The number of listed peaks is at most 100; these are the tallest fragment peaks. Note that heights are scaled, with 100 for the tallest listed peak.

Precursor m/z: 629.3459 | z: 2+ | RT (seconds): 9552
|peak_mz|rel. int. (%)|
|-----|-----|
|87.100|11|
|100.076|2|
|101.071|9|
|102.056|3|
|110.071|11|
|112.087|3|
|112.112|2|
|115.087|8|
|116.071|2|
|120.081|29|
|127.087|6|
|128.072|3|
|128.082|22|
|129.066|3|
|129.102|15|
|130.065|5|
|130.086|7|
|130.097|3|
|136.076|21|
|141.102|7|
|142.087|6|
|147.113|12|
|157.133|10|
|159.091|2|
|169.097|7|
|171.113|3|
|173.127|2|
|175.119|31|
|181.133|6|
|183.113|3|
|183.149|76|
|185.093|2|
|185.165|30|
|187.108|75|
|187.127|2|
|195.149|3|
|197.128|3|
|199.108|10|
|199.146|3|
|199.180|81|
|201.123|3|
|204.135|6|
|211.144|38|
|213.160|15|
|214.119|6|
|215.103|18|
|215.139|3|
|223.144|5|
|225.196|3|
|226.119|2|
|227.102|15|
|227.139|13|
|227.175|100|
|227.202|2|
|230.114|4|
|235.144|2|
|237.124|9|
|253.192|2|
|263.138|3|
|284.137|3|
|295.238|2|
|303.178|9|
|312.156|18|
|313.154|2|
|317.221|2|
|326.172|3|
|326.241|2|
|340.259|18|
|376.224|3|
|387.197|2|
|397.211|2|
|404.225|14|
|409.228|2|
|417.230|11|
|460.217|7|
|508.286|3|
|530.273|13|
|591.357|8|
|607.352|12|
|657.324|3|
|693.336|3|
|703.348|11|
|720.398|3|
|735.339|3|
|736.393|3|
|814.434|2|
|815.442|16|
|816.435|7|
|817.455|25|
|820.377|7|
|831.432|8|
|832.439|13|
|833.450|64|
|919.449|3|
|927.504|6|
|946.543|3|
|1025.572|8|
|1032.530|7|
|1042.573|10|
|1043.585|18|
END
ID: DVPLP[+15.9949]EVAFVR
P(correct): 0.40
Other contenders: n/a
Neutral mass: 1256.677 Da
Peaks accounted for:
* 102.06 = imm(E)
* 112.09 = imm(R-NH3)
* 120.08 = imm(F)
* 175.12 = y(1)
* 187.11 = a(2)
* 215.10 = b(2)
* 312.16 = b(3)
* 404.23 = y(3)-NH3
* 417.23 = y(7)²⁺
* 591.36 = y(5)
* 720.40 = y(6)
* 815.44 = y(7)-H2O
* 816.44 = y(7)-NH3
* 833.45 = y(7)
* 946.54 = y(8)
* 1025.57 = y(9)-H2O
* 1043.59 = y(9)

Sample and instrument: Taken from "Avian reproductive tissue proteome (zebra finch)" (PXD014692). The sample analysed here came from Taeniopygia guttata. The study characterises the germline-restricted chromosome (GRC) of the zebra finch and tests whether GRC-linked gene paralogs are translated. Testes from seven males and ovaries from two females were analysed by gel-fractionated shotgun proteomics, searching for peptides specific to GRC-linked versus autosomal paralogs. The sample: run type: fraction series; extract: RIPA buffer protein extract, SDS-PAGE in-gel tryptic digest. Digestion: trypsin. Instrument: Q Exactive; fragmentation: HCD.